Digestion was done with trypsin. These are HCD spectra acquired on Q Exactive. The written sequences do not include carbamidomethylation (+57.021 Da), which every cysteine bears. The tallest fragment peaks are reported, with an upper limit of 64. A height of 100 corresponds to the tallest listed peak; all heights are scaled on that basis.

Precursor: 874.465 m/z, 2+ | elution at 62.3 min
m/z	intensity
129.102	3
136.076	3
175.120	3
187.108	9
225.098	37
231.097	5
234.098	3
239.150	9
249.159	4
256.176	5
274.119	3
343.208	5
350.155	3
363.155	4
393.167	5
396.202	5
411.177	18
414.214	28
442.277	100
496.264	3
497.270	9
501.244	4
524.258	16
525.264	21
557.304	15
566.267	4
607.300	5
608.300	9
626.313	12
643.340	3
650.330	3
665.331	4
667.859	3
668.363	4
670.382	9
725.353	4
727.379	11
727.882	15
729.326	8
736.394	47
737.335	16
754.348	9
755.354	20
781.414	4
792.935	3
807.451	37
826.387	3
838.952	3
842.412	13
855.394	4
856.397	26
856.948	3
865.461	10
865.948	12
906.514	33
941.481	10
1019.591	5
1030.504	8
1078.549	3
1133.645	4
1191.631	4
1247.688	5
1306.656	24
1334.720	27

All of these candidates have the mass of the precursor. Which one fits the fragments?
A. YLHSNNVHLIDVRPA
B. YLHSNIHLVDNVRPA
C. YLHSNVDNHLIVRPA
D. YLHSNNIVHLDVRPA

It's D: YLHSNNIVHLDVRPA. Series b and y, matched ions: 19 for A, 13 for B, 13 for C and 23 for D.

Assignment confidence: secure
Fragment assignments: 136.076 -> imm(Y); 187.108 -> y(2); 225.098 -> internal HS; 249.159 -> a(2); 256.176 -> internal VR; 343.208 -> y(3); 396.202 -> b(3)-H2O; 414.214 -> b(3); 442.277 -> y(4); 501.244 -> b(4); 557.304 -> y(5); 667.859 -> y(12)++; 668.363 -> y(12)++ 13C; 670.382 -> y(6); 727.379 -> y(13)-H2O++; 727.882 -> y(13)-NH3++; 729.326 -> b(6); 736.394 -> y(13)++; 781.414 -> b(13)++; 792.935 -> y(14)++; 807.451 -> y(7); 842.412 -> b(7); 865.461 -> parent-H2O++; 865.948 -> parent-NH3++; 906.514 -> y(8); 941.481 -> b(8); 1019.591 -> y(9); 1078.549 -> b(9); 1133.645 -> y(10); 1191.631 -> b(10); 1247.688 -> y(11); 1306.656 -> b(11); 1334.720 -> y(12)